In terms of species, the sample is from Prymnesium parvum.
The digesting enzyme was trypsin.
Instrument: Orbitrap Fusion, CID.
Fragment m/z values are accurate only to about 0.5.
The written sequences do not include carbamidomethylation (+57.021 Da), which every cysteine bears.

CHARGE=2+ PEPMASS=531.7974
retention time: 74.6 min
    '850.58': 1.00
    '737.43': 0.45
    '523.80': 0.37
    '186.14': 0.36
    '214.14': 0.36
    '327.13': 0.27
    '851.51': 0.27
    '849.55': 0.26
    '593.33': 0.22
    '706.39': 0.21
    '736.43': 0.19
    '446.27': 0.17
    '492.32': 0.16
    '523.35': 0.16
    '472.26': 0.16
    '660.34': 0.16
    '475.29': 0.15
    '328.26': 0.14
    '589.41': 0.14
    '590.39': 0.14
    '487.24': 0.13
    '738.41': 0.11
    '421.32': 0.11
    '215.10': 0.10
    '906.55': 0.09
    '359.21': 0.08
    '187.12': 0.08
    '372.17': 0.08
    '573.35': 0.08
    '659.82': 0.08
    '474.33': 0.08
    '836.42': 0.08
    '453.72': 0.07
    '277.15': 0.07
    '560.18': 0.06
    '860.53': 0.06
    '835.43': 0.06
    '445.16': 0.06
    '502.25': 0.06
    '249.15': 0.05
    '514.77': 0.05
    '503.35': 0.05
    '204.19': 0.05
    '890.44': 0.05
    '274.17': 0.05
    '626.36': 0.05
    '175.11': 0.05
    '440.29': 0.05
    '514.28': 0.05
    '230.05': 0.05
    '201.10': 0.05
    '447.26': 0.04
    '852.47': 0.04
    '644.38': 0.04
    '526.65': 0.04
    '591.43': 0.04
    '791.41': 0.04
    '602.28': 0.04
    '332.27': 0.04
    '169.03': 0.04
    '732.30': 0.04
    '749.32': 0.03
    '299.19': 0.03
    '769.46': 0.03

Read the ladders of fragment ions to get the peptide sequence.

Precursor record: m/z 531.7974 | charge 2+ | neutral mass 1061.580 Da.

In the y series, reading runs from the C-terminus and begins at water plus a proton (19.018):
y2 204.19: +185.17 = a gap that may be A + N, or G + K/Q (this step gives no order)
y3 332.27: +128.08 = K/Q
y4 445.16: +112.89 = L/I
y5 502.25: +57.09 = G
y6 589.41: +87.16 = S
y7 736.43: +147.02 = F
y8 849.55: +113.12 = L/I
From the final y ion to the whole peptide (MH+): 213.04 = a gap that may be G + R, or N + V (this step gives no order)

Series: b; read from: N-terminus; start: a proton (1.007):
b2 214.14: +213.13 = a gap that may be G + R, or N + V (this step gives no order)
b3 327.13: +112.99 = L/I
b4 474.33: +147.20 = F

That gives (213.13 Da)LFSGL(K/Q)(185.17 Da); these steps do not settle the rest. Read L as L or I.

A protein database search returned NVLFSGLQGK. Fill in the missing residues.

NV weighs 213.111, for the gap of 213.13.
GK weighs 185.116, for the gap of 185.17.
The whole peptide comes to 1061.587 Da, against 1061.580 measured.

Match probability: 0.99
Marked peaks:
- 186.14: a2
- 204.19: y2
- 214.14: b2
- 299.19: a3
- 327.13: b3
- 332.27: y3
- 445.16: y4
- 446.27: a4
- 474.33: b4
- 502.25: y5
- 589.41: y6
- 736.43: y7
- 849.55: y8